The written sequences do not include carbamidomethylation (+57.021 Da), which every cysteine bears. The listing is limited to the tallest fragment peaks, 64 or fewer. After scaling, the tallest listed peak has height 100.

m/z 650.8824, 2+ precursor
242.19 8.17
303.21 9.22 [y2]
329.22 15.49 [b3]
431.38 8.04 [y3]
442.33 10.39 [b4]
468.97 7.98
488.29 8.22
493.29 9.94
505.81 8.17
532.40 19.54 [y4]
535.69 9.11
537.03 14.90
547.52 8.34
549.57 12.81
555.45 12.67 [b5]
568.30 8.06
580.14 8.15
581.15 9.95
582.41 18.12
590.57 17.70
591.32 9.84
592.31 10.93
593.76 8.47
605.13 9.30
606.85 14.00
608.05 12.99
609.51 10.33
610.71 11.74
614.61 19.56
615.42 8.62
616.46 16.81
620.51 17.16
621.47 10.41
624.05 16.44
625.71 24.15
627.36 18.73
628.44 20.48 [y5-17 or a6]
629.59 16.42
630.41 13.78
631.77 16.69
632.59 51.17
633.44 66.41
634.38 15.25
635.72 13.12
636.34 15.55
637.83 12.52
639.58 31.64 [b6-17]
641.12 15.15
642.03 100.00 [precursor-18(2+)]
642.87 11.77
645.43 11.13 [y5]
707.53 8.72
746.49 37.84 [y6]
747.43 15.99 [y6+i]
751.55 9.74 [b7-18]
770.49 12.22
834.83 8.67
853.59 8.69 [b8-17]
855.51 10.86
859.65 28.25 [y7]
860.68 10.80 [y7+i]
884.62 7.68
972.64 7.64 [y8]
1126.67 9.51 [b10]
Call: SQLLLTLTQQR
How sure: almost certain, 99%
Other possibilities: none found
Modifications: none; Formula: C56H101N17O18; Calculated monoisotopic mass: 1299.7510 Da; Species: Canis lupus; Order taken from the database: S1-L3

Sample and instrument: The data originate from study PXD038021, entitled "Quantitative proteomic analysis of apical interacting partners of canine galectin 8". Taxon: Canis lupus familiaris. Sample conditions: treatment: GST-galectin 8 pull-down; extract: apical biotinylation and two-step affinity purification. Proteins were cut into peptides with trypsin. Fragmentation was carried out by CID, with LTQ Orbitrap Elite as the instrument. The fragment scans are low resolution (about ±0.5 m/z).